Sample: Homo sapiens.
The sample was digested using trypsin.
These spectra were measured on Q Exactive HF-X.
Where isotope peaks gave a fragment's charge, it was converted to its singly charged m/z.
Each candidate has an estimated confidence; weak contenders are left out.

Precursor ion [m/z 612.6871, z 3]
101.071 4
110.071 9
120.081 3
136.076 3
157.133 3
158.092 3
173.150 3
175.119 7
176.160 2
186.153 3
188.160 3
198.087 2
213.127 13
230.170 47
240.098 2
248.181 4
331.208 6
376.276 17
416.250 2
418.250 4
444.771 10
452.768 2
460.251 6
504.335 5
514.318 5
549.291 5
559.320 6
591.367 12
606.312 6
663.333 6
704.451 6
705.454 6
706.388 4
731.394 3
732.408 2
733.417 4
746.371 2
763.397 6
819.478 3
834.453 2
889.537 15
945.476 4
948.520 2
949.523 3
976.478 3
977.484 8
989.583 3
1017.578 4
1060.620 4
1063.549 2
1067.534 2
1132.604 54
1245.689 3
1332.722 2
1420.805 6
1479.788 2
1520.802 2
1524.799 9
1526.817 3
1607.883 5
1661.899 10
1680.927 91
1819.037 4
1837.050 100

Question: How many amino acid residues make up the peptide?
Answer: 9 residues in total.

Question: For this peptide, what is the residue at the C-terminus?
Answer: Lysine [K].

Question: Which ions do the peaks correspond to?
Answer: y1 +K(+229.16) (376.276); y2 +Q (504.335); y3 +S (591.367); y4 +I (704.451); y5 +D (819.478); y6 +E (948.520); y7 +D (1063.549); y8 +K(+229.16) (1420.805); b1 +(+229.16)-W (416.250); b3++ +K(+229.16)D (444.771); b4 +E (1017.578); b5 +D (1132.604); b6 +I (1245.689); b7 +S (1332.722); a4 (989.583); immonium Q (101.071); tag ion (230.170); y6 iso1 (949.523)

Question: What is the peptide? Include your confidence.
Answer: (+229.16)-WK(+229.16)DEDISQK(+229.16), secure

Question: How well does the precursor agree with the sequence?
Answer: Calculated m/z 612.6872 implies an error of -0.2 ppm.